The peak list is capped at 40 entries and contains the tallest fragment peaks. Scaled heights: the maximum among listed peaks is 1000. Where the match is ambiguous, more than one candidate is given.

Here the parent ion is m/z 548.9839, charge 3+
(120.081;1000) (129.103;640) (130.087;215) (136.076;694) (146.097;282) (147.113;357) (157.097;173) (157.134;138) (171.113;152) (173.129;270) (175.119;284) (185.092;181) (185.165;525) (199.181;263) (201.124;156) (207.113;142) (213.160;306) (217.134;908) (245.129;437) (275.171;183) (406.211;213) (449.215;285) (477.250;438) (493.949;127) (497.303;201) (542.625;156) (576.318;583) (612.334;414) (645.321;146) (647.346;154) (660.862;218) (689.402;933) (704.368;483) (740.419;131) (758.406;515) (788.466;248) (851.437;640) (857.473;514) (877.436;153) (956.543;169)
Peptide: VITKDSNVVLVAMAGK (very high)
PTMs: none; Elemental formula: C72H129N19O22S; Calculated monoisotopic mass: 1643.9280 Da; Matched intensity: 42%; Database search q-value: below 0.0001; Precursor neutral mass: 1643.930 Da; Stretches of unproven order: V1-I2, T3-N7, A14-G15
Fragment ions: y7 = 689.402, y1-H2O = 129.103, y6 = 576.318, a2 = 185.165, b7 = 758.406, b8 = 857.473, y5 = 477.250, y1 = 147.113, b2 = 213.160, y8 = 788.466, y1-NH3 = 130.087, y4 = 406.211, y3 = 275.171, b9 = 956.543

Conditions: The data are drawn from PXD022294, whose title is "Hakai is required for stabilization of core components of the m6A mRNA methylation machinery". In terms of species, the sample is from Drosophila melanogaster. Sample conditions: strain: S2R+; material: cells; genotype: control knockdown (lacZ dsRNA). Digested with trypsin. Tandem mass spectra were obtained on Q Exactive Plus by means of HCD fragmentation.